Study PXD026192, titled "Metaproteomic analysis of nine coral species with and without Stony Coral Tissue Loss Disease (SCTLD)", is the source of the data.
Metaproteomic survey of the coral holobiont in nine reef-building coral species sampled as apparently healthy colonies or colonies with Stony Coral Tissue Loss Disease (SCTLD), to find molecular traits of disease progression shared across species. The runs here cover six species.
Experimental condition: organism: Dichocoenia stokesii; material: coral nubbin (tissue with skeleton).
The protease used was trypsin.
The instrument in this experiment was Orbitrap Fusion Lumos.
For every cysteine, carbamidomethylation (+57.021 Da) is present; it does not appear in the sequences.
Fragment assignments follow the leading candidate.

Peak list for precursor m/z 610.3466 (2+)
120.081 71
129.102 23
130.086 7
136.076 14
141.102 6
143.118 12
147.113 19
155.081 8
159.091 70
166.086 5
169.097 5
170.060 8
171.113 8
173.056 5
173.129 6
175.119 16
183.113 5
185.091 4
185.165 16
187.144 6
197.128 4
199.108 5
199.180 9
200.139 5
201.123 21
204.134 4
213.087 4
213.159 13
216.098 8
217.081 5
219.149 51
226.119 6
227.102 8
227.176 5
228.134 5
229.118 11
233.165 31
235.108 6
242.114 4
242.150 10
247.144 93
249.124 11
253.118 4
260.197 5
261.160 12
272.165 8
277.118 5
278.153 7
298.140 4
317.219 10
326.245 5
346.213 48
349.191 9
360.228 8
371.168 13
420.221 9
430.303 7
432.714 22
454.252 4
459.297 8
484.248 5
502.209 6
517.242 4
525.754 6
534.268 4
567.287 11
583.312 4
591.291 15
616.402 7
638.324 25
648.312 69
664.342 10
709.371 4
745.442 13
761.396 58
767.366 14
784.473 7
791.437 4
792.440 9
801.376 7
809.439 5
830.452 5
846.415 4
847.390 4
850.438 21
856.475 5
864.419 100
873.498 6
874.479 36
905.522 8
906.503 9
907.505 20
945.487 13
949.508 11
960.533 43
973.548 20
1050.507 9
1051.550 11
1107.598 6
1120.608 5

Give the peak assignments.
120.081: F immonium
129.102: y1-18
130.086: y1-17
147.113: y1
219.149: a2
228.134: internal IGG
247.144: b2
278.153: y2
326.245: internal VII
346.213: b3
349.191: y3
360.228: internal FVI
459.297: b4
517.242: y6-17
534.268: y6
591.291: y7
648.312: y8
761.396: y9
874.479: y10
973.548: y11
1120.608: y12

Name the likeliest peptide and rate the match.
VFVIIGGGGAAMK [99%]

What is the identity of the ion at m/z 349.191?
For m/z 349.191, the assignment is y3: the last 3 residues (AMK), charge 1+.

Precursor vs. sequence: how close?
The m/z calculates to 610.3470, so the error is -0.7 ppm.